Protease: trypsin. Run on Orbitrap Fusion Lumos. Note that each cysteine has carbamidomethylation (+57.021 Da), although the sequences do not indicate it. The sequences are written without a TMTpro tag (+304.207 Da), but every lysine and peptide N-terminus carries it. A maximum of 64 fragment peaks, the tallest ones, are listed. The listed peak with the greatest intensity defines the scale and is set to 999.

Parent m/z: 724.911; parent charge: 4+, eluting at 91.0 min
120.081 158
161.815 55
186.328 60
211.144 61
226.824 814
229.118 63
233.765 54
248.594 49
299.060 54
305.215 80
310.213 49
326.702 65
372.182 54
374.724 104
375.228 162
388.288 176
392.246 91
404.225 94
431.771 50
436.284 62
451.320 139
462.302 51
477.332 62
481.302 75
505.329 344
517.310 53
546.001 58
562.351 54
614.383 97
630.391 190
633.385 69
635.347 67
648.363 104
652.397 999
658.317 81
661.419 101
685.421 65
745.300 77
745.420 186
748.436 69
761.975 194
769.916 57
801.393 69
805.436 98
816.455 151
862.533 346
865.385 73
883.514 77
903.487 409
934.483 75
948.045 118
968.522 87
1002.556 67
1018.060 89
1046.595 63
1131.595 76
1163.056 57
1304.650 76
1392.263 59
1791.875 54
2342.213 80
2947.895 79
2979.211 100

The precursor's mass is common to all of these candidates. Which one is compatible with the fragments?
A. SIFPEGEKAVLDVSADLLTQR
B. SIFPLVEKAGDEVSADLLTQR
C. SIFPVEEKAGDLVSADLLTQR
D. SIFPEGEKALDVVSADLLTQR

It's B: SIFPLVEKAGDEVSADLLTQR. Matched b and y ions by option: 11 for A, 17 for B, 11 for C and 11 for D.

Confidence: 0.99
Ions assigned:
120.081,immonium F
211.144,internal PL
229.118,internal VE
305.215,cleaved tag
310.213,internal PLV
392.246,b1
404.225,y3
477.332,a2
505.329,b2
517.310,y4
562.351,internal EK
630.391,y5
633.385,internal EKA
652.397,b3
661.419,internal VEK
745.420,y6
761.975,b8++
816.455,y7
862.533,b5
883.514,b11++
903.487,y8
948.045,b12++
968.522,y15++
1002.556,y9
1018.060,y16++
1131.595,y10